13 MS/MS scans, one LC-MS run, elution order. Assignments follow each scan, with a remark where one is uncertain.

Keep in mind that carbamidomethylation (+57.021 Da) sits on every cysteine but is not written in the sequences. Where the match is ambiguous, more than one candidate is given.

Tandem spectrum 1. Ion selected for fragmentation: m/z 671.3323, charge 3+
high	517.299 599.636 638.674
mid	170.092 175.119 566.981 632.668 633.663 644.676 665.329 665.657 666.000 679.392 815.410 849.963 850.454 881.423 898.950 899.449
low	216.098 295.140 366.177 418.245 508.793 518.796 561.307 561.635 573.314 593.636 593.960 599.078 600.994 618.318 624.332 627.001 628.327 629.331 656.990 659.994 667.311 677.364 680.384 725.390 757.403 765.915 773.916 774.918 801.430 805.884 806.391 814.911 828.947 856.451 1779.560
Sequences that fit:
#1 GGTPAGSARGS(+79.97)PTRPNPPVR, 0.75
#2 GGTPAGS(+79.97)ARGSPTRPNPPVR, 0.10
Neutral mass: 2010.975 Da
Peak annotations (top candidate): 175.119 y_1, 216.098 b_3, 295.140 b_4-H2O, 366.177 b_5-H2O, 418.245 y_7^2, 508.793 y_9-NH3^2, 517.299 y_9^2, 599.636 y_17^3, 618.318 b_14-H3PO4^2, 638.674 p-H3PO4^3, 665.329 p-H2O^3, 665.657 p-NH3^3, 667.311 b_14^2, 679.392 y_6, 765.915 y_15-H3PO4^2, 801.430 y_16-H3PO4^2, 806.391 y_15-NH3^2, 814.911 y_15^2, 849.963 y_17-H3PO4^2, 881.423 b_11-H3PO4, 898.950 y_17^2, 899.449 y_17^2 iso1

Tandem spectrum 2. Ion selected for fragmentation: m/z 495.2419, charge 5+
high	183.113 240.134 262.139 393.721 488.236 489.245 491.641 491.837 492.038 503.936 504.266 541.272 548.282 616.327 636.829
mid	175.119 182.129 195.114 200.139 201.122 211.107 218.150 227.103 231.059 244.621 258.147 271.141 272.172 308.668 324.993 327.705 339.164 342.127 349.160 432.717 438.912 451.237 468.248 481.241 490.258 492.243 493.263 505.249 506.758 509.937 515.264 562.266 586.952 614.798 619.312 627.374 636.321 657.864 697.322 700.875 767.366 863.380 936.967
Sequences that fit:
#1 QVEKN(+0.98)DDDQKIEQDGIKPEDK, 0.25
#2 Q(+0.98)VEKNDDDQKIEQDGIKPEDK, 0.25
#3 QVEKNDDDQKIEQ(+0.98)DGIKPEDK, 0.10
#4 QVEKNDDDQKIEQDGIKPEDK with an M+1 precursor, 0.10
Neutral mass: 2471.173 Da
Peak annotations (top candidate): 200.139 a_2, 211.107 b_2-NH3, 227.103 internal PE, 231.059 internal N(+0.98)D, 240.134 internal EK-H2O, 244.621 y_4^2, 258.147 internal EK, 262.139 y_2, 308.668 y_5^2, 339.164 b_3-H2O, 342.127 internal PED, 349.160 b_6-H2O^2, 393.721 y_7^2, 451.237 y_8^2, 468.248 b_4-NH3, 488.236 y_4, 491.641 p-H2O^5, 491.837 p-NH3^5, 492.038 p-NH3^5 iso1, 492.243 p-NH3^5 iso2, 509.937 y_13^3, 515.264 y_9^2, 548.282 y_14^3, 616.327 y_5, 636.321 y_11^2, 863.380 b_15-H2O^2

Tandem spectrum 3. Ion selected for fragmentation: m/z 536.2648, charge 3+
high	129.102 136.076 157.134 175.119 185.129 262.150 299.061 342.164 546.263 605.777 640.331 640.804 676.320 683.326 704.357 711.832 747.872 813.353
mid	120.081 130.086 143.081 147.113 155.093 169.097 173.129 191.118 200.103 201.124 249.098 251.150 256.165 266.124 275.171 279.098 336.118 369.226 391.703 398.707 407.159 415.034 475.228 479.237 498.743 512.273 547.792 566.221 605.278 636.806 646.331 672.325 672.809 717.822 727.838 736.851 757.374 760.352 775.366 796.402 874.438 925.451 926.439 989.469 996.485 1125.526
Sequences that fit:
#1 ALAAAGYDVEKNNS(+27.99)R, 0.85
Precursor mass error: -1.3 ppm; Neutral mass: 1605.773 Da; Order not shown by the fragments: A1-L2, G6-Y7, K11-S14
Peak annotations: 136.076 Imm-Y, 157.134 a_2, 175.119 y_1, 185.129 b_2, 200.103 internal AAG, 256.165 b_3, 336.118 internal GYD, 407.159 internal AGYD, 605.278 y_10^2, 605.777 y_10^2 iso1, 640.804 y_11^2, 646.331 y_5, 676.320 y_12^2, 711.832 y_13^2, 775.366 y_6, 874.438 y_7, 989.469 y_8

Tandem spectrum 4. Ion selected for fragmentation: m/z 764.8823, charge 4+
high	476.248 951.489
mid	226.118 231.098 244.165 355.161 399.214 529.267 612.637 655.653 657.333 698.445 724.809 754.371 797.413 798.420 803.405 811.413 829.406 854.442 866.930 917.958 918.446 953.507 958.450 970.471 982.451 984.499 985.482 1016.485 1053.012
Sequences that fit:
#1 TEGAAEAKAEPPKAPEQEQAAPGPAAGGEAPK with an M+1 precursor, 0.90
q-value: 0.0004; Neutral mass: 3055.500 Da (M+1 peak); Order not shown by the fragments: G3-A9, P11-E18, Q19-A21, P24-A30
Peak annotations: 226.118 internal APG, 231.098 b_2, 244.165 y_2, 355.161 internal PEQ, 399.214 y_9^2, 476.248 y_11^2, 797.413 y_9, 798.420 y_9 iso1, 829.406 b_9, 854.442 y_10, 917.958 b_18^2, 951.489 y_11, 958.450 b_10, 970.471 b_31^3, 985.482 y_31^3, 1053.012 b_21^2

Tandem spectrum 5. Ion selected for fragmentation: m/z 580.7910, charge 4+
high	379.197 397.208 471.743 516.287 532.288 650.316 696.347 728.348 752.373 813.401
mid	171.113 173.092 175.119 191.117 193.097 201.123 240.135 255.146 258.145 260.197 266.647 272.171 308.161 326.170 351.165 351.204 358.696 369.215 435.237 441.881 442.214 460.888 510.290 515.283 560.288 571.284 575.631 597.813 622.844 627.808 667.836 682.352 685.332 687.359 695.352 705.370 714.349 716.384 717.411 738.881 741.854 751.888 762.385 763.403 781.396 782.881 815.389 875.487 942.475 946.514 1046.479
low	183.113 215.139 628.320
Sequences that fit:
#1 LSRSSEPSQERPTALEDYPR with an M+2 precursor, 0.30
Neutral mass: 2319.135 Da (M+2 peak)
Peak annotations: 175.119 y_1, 183.113 b_2-H2O, 201.123 b_2, 255.146 y_2-NH3, 272.171 y_2, 379.197 b_7^2, 435.237 y_3, 781.396 y_13^2, 942.475 b_17^2

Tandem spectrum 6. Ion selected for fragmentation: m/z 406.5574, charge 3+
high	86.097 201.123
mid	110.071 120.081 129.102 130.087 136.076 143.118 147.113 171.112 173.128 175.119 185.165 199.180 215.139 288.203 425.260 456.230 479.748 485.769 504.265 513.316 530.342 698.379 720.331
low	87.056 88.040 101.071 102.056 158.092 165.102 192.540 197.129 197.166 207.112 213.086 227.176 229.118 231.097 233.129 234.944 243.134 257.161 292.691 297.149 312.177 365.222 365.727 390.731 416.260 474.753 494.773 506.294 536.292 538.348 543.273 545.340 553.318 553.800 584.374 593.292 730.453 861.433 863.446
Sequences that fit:
#1 DLEESINKIR with an M+1 precursor, 0.98
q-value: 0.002; Neutral mass: 1216.650 Da (M+1 peak); Order not shown by the fragments: D1-L2, S5-I6, N7-K8
Peak annotations: 86.097 Imm-L/I, 87.056 Imm-N, 88.040 a_1, 102.056 Imm-E, 158.092 y_1-NH3, 175.119 y_1, 201.123 a_2, 215.139 internal LE-CO, 229.118 b_2, 243.134 internal LE, 257.161 y_4-NH3^2, 288.203 y_2, 456.230 b_8-H2O^2, 485.769 y_8-H2O^2, 494.773 y_8^2, 513.316 y_4-NH3, 530.342 y_4, 730.453 y_6

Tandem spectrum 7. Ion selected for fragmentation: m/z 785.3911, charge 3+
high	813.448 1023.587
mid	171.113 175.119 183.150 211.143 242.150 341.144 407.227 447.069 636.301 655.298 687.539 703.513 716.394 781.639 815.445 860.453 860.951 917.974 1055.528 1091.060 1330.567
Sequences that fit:
#1 STDSLDGPGEGSVQPLPTAGGPSVK with an M+1 precursor, 0.60
Neutral mass: 2353.151 Da (M+1 peak)
Peak annotations: 183.150 internal PL-CO, 211.143 internal PL, 341.144 internal GPGE, 407.227 y_9^2, 716.394 y_8, 813.448 y_9, 1023.587 y_11, 1330.567 b_14

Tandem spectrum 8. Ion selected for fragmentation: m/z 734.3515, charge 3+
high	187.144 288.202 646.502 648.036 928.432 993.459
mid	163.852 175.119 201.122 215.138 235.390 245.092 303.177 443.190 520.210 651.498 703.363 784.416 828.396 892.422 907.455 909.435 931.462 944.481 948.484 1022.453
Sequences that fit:
#1 TLMAQSIYGGRVDNEFDQR with an M+1 precursor, 0.90
Neutral mass: 2200.033 Da (M+1 peak); Order not shown by the fragments: T1-L2, M3-A4, S6-R11, V12-D17
Peak annotations: 175.119 y_1, 187.144 a_2, 215.138 b_2, 303.177 y_2, 828.396 y_14^2, 892.422 y_15^2, 993.459 y_17^2, 1022.453 y_8

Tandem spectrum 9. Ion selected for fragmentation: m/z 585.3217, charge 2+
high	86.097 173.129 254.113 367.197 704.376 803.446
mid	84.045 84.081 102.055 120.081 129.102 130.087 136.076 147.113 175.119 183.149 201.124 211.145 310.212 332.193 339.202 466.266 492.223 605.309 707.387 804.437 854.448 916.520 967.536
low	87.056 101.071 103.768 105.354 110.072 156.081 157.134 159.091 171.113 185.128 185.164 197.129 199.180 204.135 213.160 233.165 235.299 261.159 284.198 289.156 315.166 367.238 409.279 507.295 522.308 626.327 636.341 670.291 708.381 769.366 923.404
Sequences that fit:
#1 (+27.99)-GAPLVVICQGK, 0.90
Precursor mass error: +1.2 ppm; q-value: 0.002; Neutral mass: 1168.629 Da; Order not shown by the fragments: G1-A2
Peak annotations: 84.045 Imm-Q-NH3, 84.081 Imm-K-NH3, 86.097 Imm-L/I, 101.071 Imm-Q, 129.102 y_1-H2O, 130.087 y_1-NH3, 147.113 y_1, 183.149 internal PL-CO, 185.164 internal LV-CO, 204.135 y_2, 211.145 internal PL, 213.160 internal LV, 254.113 b_3, 310.212 internal PLV, 315.166 y_3-NH3, 332.193 y_3, 339.202 a_4, 367.197 b_4, 409.279 internal PLVV, 466.266 b_5, 492.223 y_4, 507.295 y_9^2, 605.309 y_5, 704.376 y_6, 803.446 y_7

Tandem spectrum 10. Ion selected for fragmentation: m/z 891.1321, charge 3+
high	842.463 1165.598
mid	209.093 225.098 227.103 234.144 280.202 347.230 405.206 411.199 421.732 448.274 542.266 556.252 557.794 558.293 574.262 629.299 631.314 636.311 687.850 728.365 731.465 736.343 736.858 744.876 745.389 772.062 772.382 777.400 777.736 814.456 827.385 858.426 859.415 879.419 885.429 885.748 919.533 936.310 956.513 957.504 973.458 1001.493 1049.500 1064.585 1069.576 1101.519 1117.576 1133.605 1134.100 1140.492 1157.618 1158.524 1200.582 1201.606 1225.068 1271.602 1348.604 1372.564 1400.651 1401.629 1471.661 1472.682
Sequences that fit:
#1 CAALASGQREGGLEAGSRAAELQVLR with an M+1 precursor, 0.80
Neutral mass: 2670.374 Da (M+1 peak)
Peak annotations: 556.252 b_6-H2O, 574.262 b_6, 636.311 b_13^2, 736.343 b_15^2, 956.513 y_18^2, 1101.519 b_11, 1140.492 b_12-H2O, 1158.524 b_12, 1271.602 b_13, 1400.651 b_14, 1471.661 b_15

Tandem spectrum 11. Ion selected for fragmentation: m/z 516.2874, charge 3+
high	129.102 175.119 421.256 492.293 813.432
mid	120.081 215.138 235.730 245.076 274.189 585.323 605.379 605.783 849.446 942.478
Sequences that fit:
#1 KVES(+27.99)LLDELAFVR, 0.60
#2 (+27.99)-KVESLLDELAFVR, 0.25
Neutral mass: 1545.840 Da
Peak annotations (top candidate): 120.081 Imm-F, 175.119 y_1, 245.076 internal ES(+27.99), 274.189 y_2, 421.256 y_3, 492.293 y_4, 585.323 b_5, 605.379 y_5, 813.432 b_7, 849.446 y_7, 942.478 b_8

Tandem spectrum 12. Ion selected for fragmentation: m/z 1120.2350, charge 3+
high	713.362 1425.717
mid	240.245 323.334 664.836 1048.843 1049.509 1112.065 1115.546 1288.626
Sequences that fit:
#1 VISPTGNEAM(+15.99)VPSVCFLIPPPNKDAIEMASR with an M+2 precursor, 0.60
Neutral mass: 3357.683 Da (M+2 peak)
Peak annotations: 664.836 y_12^2, 713.362 y_13^2, 1048.843 y_29^3, 1115.546 b_11, 1425.717 y_13

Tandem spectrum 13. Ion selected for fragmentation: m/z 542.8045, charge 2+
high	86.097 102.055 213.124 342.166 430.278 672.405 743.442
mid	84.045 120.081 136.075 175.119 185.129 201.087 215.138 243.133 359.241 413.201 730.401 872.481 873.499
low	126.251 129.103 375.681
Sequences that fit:
#1 (+27.99)-ALEAELAALR, 0.90
Precursor mass error: +1.9 ppm; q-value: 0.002; Neutral mass: 1083.594 Da; Order not shown by the fragments: A1-L2, E5-L6, A8-L9
Peak annotations: 84.045 Imm-E-H2O, 86.097 Imm-L/I, 102.055 Imm-E, 175.119 y_1, 185.129 a_2, 201.087 internal EA, 213.124 b_2, 215.138 internal LE-CO, 243.133 internal LE, 342.166 b_3, 359.241 y_3, 413.201 b_4, 430.278 y_4, 672.405 y_6, 743.442 y_7, 872.481 y_8

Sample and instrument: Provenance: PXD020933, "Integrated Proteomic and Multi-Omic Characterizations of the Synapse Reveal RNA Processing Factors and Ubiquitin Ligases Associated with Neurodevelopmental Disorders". The study's record names Homo sapiens and Mus musculus. The study maps the composition of the excitatory synapse by proteomics of postsynaptic density (PSD) preparations from human iPSC-derived induced neurons and third-trimester fetal human cortex. It also maps the interactors of the neurodevelopmental disorder proteins CUL3 and DDX3X by immunoprecipitation from adult mouse cortex, with IgG as control. The peptides result from digestion with trypsin. Spectra were acquired by HCD fragmentation; the instrument was Q Exactive.